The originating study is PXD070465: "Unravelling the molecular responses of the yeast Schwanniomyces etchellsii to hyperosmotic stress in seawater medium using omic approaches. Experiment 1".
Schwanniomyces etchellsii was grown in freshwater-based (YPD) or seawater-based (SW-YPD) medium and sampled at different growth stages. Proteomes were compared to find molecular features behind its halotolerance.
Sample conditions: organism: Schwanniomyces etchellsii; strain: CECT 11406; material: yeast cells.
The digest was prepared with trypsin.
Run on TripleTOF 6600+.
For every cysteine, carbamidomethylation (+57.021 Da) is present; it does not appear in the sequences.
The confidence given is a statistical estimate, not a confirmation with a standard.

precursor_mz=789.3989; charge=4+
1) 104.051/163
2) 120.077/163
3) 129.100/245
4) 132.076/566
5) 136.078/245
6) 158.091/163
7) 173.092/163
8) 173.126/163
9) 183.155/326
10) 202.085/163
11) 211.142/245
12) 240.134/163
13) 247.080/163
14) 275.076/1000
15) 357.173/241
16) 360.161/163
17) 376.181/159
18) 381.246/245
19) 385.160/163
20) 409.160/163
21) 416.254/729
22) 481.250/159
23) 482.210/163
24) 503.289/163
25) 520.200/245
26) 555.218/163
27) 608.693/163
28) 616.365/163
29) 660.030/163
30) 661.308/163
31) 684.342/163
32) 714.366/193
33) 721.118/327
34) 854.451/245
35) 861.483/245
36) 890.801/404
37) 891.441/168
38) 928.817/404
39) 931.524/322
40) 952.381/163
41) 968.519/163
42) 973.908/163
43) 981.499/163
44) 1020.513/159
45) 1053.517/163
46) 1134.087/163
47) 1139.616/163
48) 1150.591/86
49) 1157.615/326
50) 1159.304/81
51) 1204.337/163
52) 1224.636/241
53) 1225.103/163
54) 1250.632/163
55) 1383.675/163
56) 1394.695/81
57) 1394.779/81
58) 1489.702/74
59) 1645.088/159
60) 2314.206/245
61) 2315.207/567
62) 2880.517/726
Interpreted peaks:
m/z 416.254: y4
m/z 616.365: y6
m/z 931.524: y9
m/z 1139.616: y11
m/z 2314.206: y21
m/z 1157.615: y21 2+
m/z 1250.632: y23 2+
m/z 890.801: y25 3+
m/z 2880.517: y27
m/z 275.076: b2
m/z 104.051: immonium M
m/z 2315.207: y21 M+1
Interpretation: NCPIGLGEPCFDKLEATLAHAMLSLPATK (90%)
Mods: only the fixed ones | Monoisotopic mass: 3153.5661 Da | Error: +0.1 ppm | Share of listed intensity explained: 34% | Neutral mass: 3153.566 Da | Stretches of unproven order: N1-C2, P3-I4, G5-L6, G7-E8, P9-L18, A19-H20, A21-L23, S24-L25, P26-K29